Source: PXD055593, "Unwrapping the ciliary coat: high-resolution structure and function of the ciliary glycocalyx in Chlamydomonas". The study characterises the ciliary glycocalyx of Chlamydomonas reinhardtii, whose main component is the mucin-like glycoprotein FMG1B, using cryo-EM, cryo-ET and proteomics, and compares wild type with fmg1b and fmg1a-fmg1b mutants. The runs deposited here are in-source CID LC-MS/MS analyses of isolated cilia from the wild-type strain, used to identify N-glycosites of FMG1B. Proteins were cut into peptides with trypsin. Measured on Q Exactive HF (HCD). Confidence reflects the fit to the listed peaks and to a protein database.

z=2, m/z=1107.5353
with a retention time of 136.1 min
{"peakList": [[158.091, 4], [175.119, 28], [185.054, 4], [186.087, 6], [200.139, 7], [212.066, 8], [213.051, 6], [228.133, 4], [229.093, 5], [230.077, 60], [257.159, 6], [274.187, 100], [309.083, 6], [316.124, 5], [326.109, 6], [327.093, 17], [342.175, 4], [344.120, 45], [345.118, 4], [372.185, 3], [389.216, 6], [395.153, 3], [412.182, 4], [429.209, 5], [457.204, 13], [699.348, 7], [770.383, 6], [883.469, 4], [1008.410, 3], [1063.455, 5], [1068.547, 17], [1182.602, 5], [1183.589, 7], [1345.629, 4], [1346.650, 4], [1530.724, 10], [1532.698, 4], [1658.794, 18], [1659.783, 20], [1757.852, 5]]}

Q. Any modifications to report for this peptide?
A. No, none.

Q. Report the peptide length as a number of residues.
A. The peptide is 20 residues long.

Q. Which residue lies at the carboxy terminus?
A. Arginine, i.e. R.

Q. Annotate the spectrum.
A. 175.12 y1 | 274.19 y2 | 389.22 y3 | 699.35 y5 | 770.38 y6 | 883.47 y7 | 1068.55 y9 | 1530.72 y13 | 1658.79 y15 | 1757.85 y16 | 230.08 b2 | 344.12 b3 | 457.20 b4 | 158.09 y1-NH3 | 257.16 y2-NH3 | 372.19 y3-NH3 | 212.07 b2-H2O | 213.05 b2-NH3 | 326.11 b3-H2O | 327.09 b3-NH3 | 316.12 a3 | 429.21 a4 | 186.09 internal-GQ | 200.14 internal-NL-CO | 228.13 internal-NL | 229.09 internal-NN | 342.18 internal-NNL | 1659.78 y15 M+1

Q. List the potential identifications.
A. DNNLVGAGQYNGQLAYFDVR
Confidence: confident
Other candidates: nothing close

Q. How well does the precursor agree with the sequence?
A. Calculated m/z: 1107.5323; error: +2.7 ppm.

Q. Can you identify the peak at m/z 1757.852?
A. m/z 1757.852 is identified as y16, representing the last 16 residues (VGAGQYNGQLAYFDVR), charge 1+.

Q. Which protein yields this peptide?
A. Dynein, 70 kDa intermediate chain, flagellar outer arm (ODA6, P27766), residues 228 to 247; the same sequence is also encoded elsewhere (other genes: 1).